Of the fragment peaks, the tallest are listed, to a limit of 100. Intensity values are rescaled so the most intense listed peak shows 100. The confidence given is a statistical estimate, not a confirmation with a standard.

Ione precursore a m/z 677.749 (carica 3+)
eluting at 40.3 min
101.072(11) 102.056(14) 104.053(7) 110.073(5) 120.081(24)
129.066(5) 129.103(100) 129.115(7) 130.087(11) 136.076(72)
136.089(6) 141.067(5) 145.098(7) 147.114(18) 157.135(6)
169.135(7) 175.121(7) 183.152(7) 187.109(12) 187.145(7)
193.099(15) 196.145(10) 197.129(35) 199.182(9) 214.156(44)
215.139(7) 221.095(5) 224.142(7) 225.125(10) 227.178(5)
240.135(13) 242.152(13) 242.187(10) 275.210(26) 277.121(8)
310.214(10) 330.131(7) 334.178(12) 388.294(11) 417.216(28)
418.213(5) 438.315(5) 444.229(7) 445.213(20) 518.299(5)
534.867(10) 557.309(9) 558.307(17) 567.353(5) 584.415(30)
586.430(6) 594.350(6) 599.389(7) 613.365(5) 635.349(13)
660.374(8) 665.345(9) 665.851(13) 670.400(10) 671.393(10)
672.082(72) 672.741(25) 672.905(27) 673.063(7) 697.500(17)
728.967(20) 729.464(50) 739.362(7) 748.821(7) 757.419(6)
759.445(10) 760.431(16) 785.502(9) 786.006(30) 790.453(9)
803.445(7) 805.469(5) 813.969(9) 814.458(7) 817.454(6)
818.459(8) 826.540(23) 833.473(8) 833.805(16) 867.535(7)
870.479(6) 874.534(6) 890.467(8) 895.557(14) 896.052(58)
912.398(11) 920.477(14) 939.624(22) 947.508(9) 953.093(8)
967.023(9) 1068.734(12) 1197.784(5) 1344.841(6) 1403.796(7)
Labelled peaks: 147.114 = y1 | 275.210 = y2 | 388.294 = y3 | 584.415 = y5 | 697.500 = y6 | 826.540 = y7 | 939.624 = y8 | 728.967 = y12^2+ | 785.502 = y13^2+ | 895.557 = y15^2+ | 242.152 = b2 | 129.103 = y1-H2O | 130.087 = y1-NH3 | 224.142 = b2-H2O | 225.125 = b2-NH3 | 444.229 = b4-H2O | 445.213 = b4-NH3 | 557.309 = b5-H2O | 670.400 = b6-H2O | 817.454 = b7-H2O | 818.459 = b7-NH3 | 594.350 = b10-H2O^2+ | 813.969 = b14-NH3^2+ | 101.072 = a1 | 214.156 = a2 | 672.082 = p-NH3^3+ | 310.214 = int(LPV) | 334.178 = int(LGY) | 518.299 = int(LFEK) | 102.056 = Imm-E | 120.081 = Imm-F | 136.076 = Imm-Y
Suggested sequence: QLGYILFEKLELPVIKK
Estimated confidence: almost certain
Modifications: none
Formula: C99H163N21O24
Intensity explained: 47%
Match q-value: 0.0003
Stretches of unproven order: Q1-L2, G3-Y4, L6-K9, P13-V14

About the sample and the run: Origin (species): Desulfofundulus sp. TPOSR. The sample: strain: TPOSR (DSM 110707); genome: GCF_011393055.1; material: cells; treatment: lactate (20 mM) as electron donor; time: mid-exponential phase. Enzyme used for proteolysis: trypsin. Fragmentation was carried out by HCD, with Orbitrap Exploris 480 as the instrument.